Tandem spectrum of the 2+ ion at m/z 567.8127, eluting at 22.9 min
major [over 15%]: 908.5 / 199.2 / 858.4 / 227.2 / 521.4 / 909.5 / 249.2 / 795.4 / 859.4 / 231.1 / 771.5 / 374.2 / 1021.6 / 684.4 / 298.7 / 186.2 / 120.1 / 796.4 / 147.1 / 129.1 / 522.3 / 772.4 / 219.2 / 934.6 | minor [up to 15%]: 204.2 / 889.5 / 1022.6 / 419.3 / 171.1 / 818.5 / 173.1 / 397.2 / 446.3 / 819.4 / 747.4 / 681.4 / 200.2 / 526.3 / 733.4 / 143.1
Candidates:
1. IIINDFTGNK | firm
Modified residues: none
Formula: C51H83N13O16
Monoisotopic mass: 1133.6081 Da
Precursor mass error: +2.4 ppm
Share of listed intensity explained: 45%
Cleavages seen: 6 of 9
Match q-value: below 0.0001
Taxon: Nitrosopumilus maritimus
Identified fragments: imm(F) = 120.1, y1-H2O = 129.1, y1 = 147.1, a2 = 199.2, b2 = 227.2, y4 = 419.3, y6 = 681.4, y7 = 795.4, y7 13C = 796.4, y8 = 908.5, y8 13C = 909.5, y9 = 1021.6, y9 13C = 1022.6

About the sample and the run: Sample species: Nitrosopumilus maritimus SCM1. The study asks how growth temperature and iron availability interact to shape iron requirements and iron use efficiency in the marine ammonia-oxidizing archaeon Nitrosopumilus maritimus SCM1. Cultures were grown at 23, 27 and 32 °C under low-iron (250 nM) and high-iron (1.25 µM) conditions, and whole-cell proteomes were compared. Conditions of this sample: strain: SCM1; material: whole cells; medium: trace metal clean medium with 1 mM ammonia. Digestion was done with trypsin. Tandem mass spectra were obtained on Orbitrap Fusion. Fragments were measured at unit resolution, so match them within 0.5 m/z.